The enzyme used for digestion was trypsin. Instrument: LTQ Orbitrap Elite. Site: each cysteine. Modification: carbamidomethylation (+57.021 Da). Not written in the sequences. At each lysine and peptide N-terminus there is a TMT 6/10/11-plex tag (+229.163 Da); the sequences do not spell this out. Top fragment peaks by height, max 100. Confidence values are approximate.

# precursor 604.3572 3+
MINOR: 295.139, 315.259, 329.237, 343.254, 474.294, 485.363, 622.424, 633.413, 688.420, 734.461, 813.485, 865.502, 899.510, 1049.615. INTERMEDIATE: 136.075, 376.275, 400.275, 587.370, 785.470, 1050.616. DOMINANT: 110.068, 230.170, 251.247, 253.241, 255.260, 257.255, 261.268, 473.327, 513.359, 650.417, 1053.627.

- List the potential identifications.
  - VAIHYVNPTNPK [firm, 99%]

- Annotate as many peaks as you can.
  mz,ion
136.075,imm(Y)
230.170,intact tag
329.237,b1
376.275,y1
400.275,b2
473.327,y2
485.363,a3
513.359,b3
587.370,y3
622.424,a4
650.417,b4
688.420,y4
785.470,y5
813.485,b5
899.510,y6

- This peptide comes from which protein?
  mRNA export factor (MGAL_10B068735, A0A8B6E2J0), residues 233 to 244 (not unique: other genes encoding it, 1).

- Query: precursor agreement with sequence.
  The m/z should be 604.3575 in theory, so the error is -0.5 ppm.

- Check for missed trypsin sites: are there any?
  Missed cleavages: none.

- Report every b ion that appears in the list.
  b1, b2, b3, b4 and b5.